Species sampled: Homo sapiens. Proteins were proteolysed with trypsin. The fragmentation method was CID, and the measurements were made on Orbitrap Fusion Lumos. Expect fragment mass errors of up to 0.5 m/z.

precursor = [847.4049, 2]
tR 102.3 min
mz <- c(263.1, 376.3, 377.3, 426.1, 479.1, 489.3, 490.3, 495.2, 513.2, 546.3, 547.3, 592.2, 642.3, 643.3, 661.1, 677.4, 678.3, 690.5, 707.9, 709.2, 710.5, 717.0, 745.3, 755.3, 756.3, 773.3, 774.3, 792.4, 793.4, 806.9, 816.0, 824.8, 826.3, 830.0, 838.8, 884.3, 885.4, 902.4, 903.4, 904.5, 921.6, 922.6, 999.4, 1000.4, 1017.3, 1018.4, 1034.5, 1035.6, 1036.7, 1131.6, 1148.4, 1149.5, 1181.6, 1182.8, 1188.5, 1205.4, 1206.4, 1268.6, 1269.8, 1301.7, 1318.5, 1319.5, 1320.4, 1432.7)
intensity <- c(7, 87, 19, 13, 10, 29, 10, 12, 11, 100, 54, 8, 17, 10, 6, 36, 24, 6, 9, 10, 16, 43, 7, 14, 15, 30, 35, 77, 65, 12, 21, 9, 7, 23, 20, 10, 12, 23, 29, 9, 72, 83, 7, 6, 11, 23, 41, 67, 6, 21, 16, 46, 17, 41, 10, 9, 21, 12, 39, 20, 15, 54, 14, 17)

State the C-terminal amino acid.
Residue: lysine (K).

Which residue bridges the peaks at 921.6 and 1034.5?
A difference of 112.9 is observed; it matches leucine or isoleucine (L/I), residue mass 113.1.

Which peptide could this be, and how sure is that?
DM(ox)YSFLEDMGLK(tmt)
Estimated confidence: 0.99

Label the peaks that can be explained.
263.1 [b2]; 376.3 [y1]; 377.3 [y1 isotope]; 426.1 [b3]; 489.3 [y2]; 490.3 [y2 isotope]; 495.2 [b4-H2O]; 513.2 [b4]; 546.3 [y3]; 642.3 [b5-H2O]; 677.4 [y4]; 745.3 [a6]; 755.3 [b6-H2O]; 773.3 [b6]; 792.4 [y5]; 884.3 [b7-H2O]; 902.4 [b7]; 903.4 [y6-H2O]; 904.5 [y6-H2O isotope]; 921.6 [y6]; 999.4 [b8-H2O]; 1017.3 [b8]; 1034.5 [y7]; 1148.4 [b9]; 1181.6 [y8]; 1205.4 [b10]; 1268.6 [y9]; 1318.5 [b11]

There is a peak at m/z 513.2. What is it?
The peak at m/z 513.2 belongs to b4, i.e. the first 4 residues (DMYS), charge 1+.

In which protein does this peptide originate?
Alpha-2-macroglobulin (A2M, P01023), residues 665 to 676.